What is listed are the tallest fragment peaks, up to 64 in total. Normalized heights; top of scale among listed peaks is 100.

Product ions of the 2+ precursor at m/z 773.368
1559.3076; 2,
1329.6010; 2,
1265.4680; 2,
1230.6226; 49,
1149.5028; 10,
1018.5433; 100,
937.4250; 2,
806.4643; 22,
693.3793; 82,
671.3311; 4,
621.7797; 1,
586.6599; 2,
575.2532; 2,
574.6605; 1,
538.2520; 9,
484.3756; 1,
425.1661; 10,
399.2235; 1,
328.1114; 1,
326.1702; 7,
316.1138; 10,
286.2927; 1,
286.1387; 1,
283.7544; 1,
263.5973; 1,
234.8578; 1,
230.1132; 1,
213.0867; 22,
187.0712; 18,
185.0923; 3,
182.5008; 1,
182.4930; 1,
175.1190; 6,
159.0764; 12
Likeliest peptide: DAEPDPDLPGGGLHR - 0.90
PTMs: none | Formula: C65H100N20O24 | Matched intensity: 91% | Bonds covered: 6 of 14 | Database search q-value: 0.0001 | Order not shown by the fragments: D1-A2, P4-D5, P6-D7, P9-H14
Fragment assignments:
1559.3076; 2 unassigned,
1329.6010; 2 unassigned,
1265.4680; 2 unassigned,
1230.6226; 49 y12,
1149.5028; 10 unassigned,
1018.5433; 100 y10,
937.4250; 2 unassigned,
806.4643; 22 y8,
693.3793; 82 y7,
671.3311; 4 y13-H2O++,
621.7797; 1 unassigned,
586.6599; 2 unassigned,
575.2532; 2 unassigned,
574.6605; 1 unassigned,
538.2520; 9 int PDPDL,
484.3756; 1 unassigned,
425.1661; 10 int PDPD,
399.2235; 1 unassigned,
328.1114; 1 int DPD,
326.1702; 7 int PDL,
316.1138; 10 b3,
286.2927; 1 unassigned,
286.1387; 1 unassigned,
283.7544; 1 unassigned,
263.5973; 1 unassigned,
234.8578; 1 unassigned,
230.1132; 1 unassigned,
213.0867; 22 int PD,
187.0712; 18 b2,
185.0923; 3 int PD-CO,
182.5008; 1 unassigned,
182.4930; 1 unassigned,
175.1190; 6 y1,
159.0764; 12 a2

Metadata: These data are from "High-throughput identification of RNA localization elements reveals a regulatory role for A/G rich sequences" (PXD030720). The sample analysed here came from Mus musculus. Experimental condition: material: RNA pull-down eluate from differentiated neuronal cell lysate; extract: desthiobiotinylated RNA affinity purification. Proteins were subjected to digestion with trypsin. Acquisition was done on Q Exactive HF. The peak lists were processed by MaxQuant, which moves fragments of known charge to their 1+ m/z.